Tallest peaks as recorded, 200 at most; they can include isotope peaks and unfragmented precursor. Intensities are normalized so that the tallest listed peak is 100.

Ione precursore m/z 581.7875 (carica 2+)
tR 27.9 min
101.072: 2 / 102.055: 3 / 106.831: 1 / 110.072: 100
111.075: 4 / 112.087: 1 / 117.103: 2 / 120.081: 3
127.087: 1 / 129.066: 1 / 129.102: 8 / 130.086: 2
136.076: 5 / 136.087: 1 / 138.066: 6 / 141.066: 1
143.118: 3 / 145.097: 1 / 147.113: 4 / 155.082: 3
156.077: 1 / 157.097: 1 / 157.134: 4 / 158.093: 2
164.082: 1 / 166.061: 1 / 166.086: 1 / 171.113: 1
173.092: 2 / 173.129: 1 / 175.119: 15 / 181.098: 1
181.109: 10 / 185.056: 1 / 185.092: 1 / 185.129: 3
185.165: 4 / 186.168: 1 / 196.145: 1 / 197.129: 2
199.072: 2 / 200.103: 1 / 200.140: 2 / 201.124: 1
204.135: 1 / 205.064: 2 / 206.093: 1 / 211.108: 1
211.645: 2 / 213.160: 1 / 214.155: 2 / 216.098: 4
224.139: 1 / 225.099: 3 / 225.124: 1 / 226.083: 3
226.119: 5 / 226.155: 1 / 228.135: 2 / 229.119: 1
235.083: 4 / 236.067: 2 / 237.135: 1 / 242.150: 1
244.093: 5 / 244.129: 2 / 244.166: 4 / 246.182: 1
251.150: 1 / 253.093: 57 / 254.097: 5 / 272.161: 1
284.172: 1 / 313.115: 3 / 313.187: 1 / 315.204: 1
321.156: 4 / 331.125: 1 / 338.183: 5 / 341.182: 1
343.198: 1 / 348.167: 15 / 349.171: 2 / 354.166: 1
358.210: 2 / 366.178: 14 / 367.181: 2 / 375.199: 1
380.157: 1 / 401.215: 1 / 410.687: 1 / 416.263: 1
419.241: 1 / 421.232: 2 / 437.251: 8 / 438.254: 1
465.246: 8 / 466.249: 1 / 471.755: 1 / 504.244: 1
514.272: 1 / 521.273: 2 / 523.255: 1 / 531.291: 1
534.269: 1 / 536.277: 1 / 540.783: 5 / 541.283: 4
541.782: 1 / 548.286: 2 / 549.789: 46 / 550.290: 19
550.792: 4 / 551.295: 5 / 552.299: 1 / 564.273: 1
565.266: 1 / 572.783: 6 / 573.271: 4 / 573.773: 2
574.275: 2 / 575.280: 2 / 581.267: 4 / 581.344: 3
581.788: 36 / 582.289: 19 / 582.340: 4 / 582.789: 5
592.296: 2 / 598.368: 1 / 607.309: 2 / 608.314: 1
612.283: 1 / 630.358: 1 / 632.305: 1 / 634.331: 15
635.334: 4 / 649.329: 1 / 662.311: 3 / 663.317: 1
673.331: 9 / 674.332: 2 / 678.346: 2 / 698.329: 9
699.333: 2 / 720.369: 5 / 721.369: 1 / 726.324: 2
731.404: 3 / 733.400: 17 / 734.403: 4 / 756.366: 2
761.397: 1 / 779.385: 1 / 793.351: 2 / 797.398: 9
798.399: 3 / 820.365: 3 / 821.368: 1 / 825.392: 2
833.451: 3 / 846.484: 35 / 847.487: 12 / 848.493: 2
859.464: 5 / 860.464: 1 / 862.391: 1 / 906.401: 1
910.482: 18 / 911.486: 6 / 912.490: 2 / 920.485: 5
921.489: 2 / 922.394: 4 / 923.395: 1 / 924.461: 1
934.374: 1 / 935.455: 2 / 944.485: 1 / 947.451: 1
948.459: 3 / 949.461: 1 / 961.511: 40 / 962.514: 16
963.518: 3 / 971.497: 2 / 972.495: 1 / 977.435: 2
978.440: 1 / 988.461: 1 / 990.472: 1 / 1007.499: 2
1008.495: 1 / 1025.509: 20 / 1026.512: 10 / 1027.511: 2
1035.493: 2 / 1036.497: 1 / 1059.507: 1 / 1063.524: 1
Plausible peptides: {"HDLVM[Oxidation]NVYR": "very strong, 99%"}
PTMs: oxidation on M5; Precursor mass error: +0.3 ppm; Protein match: Fatty acid synthase (Fasn, P19096); Location: 1492-1500; Neutral mass: 1161.560 Da; Order not shown by the fragments: none
Interpreted peaks:
110.072,immonium H
111.075,immonium H isotope
112.087,immonium R-NH3
136.076,immonium Y
158.093,y1-NH3
175.119,y1
185.165,LV-CO internal
186.168,LV-CO internal isotope
201.124,DL-CO internal
213.160,LV internal
225.099,a2
229.119,DL internal
235.083,b2-H2O
253.093,b2
254.097,b2 isotope
321.156,y2-NH3
338.183,y2
348.167,b3-H2O
349.171,b3-H2O isotope
366.178,b3
367.181,b3 isotope
419.241,y3-H2O
437.251,y3
438.254,y3 isotope
465.246,b4
466.249,b4 isotope
534.269,y4-NH3
548.286,b5-CH4SO
549.789,precursor-CH4SO^2+
550.290,precursor-CH4SO^2+ isotope
550.792,precursor-CH4SO^2+ 2nd isotope
551.295,precursor-CH4SO^2+ 3rd isotope
572.783,precursor-H2O^2+
573.271,precursor-NH3^2+
573.773,precursor-NH3^2+ isotope
574.275,precursor-NH3^2+ 2nd isotope
581.788,precursor^2+
582.289,precursor^2+ isotope
582.789,precursor^2+ 2nd isotope
612.283,b5
634.331,y5-CH4SO
635.334,y5-CH4SO isotope
698.329,y5
699.333,y5 isotope
726.324,b6
733.400,y6-CH4SO
734.403,y6-CH4SO isotope
761.397,b7-CH4SO
797.398,y6
798.399,y6 isotope
825.392,b7
846.484,y7-CH4SO
847.487,y7-CH4SO isotope
848.493,y7-CH4SO 2nd isotope
910.482,y7
911.486,y7 isotope
912.490,y7 2nd isotope
924.461,b8-CH4SO
961.511,y8-CH4SO
962.514,y8-CH4SO isotope
963.518,y8-CH4SO 2nd isotope
988.461,b8
1007.499,y8-H2O
1008.495,y8-H2O isotope
1025.509,y8
1026.512,y8 isotope
1027.511,y8 2nd isotope

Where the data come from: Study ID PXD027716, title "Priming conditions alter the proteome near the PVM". Taxon: Mus musculus. The sample: strain: T. gondii ME49 expressing GFP and luciferase; material: bone marrow-derived dendritic cells; treatment: Toxoplasma gondii infection; time: 2 h post-infection. Proteins were subjected to digestion with trypsin. Spectra were recorded on Q Exactive HF using HCD fragmentation.